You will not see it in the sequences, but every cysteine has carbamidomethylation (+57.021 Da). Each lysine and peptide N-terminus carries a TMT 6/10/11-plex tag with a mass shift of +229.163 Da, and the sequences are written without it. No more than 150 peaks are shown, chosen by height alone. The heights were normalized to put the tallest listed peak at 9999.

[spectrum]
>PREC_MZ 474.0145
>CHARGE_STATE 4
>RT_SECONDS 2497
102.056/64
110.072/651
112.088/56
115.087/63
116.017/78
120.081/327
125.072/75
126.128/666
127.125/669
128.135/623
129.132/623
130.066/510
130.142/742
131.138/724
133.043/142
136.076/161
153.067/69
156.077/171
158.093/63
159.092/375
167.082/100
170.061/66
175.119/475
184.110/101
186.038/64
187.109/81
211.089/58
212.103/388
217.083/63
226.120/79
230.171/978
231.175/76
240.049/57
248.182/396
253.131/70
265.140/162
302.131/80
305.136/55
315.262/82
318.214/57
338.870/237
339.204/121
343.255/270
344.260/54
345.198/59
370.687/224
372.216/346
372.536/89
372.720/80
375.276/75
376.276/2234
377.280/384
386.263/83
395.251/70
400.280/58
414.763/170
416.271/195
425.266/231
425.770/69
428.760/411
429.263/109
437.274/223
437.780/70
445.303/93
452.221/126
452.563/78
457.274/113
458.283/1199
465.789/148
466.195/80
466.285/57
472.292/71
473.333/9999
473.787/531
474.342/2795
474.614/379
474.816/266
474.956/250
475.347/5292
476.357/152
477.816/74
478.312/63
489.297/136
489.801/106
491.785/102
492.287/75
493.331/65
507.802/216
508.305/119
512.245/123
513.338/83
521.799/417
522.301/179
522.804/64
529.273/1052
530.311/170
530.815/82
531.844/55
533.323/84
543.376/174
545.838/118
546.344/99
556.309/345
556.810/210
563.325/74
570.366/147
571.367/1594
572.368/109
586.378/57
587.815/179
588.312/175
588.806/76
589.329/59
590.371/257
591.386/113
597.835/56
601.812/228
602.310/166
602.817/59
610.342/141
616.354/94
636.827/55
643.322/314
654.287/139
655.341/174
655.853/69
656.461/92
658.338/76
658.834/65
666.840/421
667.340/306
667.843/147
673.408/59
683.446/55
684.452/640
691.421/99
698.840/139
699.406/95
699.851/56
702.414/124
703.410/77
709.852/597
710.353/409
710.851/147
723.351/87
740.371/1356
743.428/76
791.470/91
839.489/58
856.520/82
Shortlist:
* DRLELWCTDVK: 0.98
PTMs: only the fixed ones
Formula: C78[13C]8H139N19[15N]2O24S
Monoisotopic mass: 1892.0232 Da
Error: +3.0 ppm
Matched intensity: 24%
Species: Rattus norvegicus
Measured neutral mass: 1892.029 Da
Interpreted peaks:
| m/z | ion |
|---|---|
| 376.28 | y1 +K |
| 590.37 | y3 +DV |
| 691.42 | y4 +T |
| 345.20 | b1 +D |
| 743.43 | b4 +RLE |
| 372.22 | b4^2 |
| 856.52 | b5 +L |
| 428.76 | b5^2 |
| 521.80 | b6^2 +W |
| 601.81 | b7^2 +C |
| 709.85 | b9^2 +TD |
| 673.41 | y4-H2O |
| 839.49 | b5-NH3 |
| 102.06 | immonium E |
| 112.09 | immonium R-NH3 |
| 133.04 | immonium C(cam) |
| 159.09 | immonium W |
| 230.17 | cleaved tag |
| 126.13 | tag reporter |
| 127.13 | tag reporter |
| 128.14 | tag reporter |
| 129.13 | tag reporter |
| 130.14 | tag reporter |
| 131.14 | tag reporter |
| 231.18 | cleaved tag 13C |
| 372.72 | b4^2 13C |
| 377.28 | y1 13C |
| 429.26 | b5^2 13C |
| 522.30 | b6^2 13C |
| 522.80 | b6^2 13C2 |
| 602.31 | b7^2 13C |
| 602.82 | b7^2 13C2 |
| 710.35 | b9^2 13C |
| 710.85 | b9^2 13C2 |

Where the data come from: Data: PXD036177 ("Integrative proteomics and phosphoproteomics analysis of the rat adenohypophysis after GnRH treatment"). Origin (species): Rattus norvegicus. Digestion of the proteins employed trypsin. The fragmentation method was HCD, and the measurements were made on Q Exactive HF.